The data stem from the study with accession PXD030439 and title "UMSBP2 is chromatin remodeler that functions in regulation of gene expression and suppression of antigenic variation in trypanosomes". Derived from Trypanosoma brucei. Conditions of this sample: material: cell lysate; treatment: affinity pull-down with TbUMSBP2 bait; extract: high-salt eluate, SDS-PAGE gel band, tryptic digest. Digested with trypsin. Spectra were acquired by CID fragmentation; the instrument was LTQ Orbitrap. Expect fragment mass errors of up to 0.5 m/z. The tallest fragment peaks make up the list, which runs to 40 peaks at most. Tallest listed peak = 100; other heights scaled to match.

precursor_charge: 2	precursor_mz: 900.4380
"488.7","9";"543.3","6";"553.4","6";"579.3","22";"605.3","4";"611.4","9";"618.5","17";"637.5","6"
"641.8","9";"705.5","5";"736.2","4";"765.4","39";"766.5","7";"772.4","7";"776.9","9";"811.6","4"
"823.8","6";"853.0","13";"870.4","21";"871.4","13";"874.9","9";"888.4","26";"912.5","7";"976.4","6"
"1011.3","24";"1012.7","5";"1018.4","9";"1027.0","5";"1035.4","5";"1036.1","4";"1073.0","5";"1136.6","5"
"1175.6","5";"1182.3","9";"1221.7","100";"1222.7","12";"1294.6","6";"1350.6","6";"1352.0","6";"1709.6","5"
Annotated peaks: y6 at 618.5, y7 at 765.4, y8 at 912.5, y9 at 1011.3, y11 at 1221.7, y11^2 at 611.4, y12 at 1350.6, b5 at 579.3, b8 at 888.4, b9 at 1035.4, b10 at 1182.3, b7-NH3 at 772.4, b8-H2O at 870.4, b9-NH3 at 1018.4, b11-NH3 at 1294.6, y7 13C at 766.5, b8-H2O 13C at 871.4, y11 13C at 1222.7
Rank 1: TFSNEPLVFFEAGDAR
ID confidence: 90%
Close rivals: none
PTMs: none
Error: +4.9 ppm
Share of listed intensity explained: 71%
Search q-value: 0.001
Protein match: Thioredoxin, putative (Tb04.1H19.870, Q584E2)
Residues: 323-338
Measured neutral mass: 1798.861 Da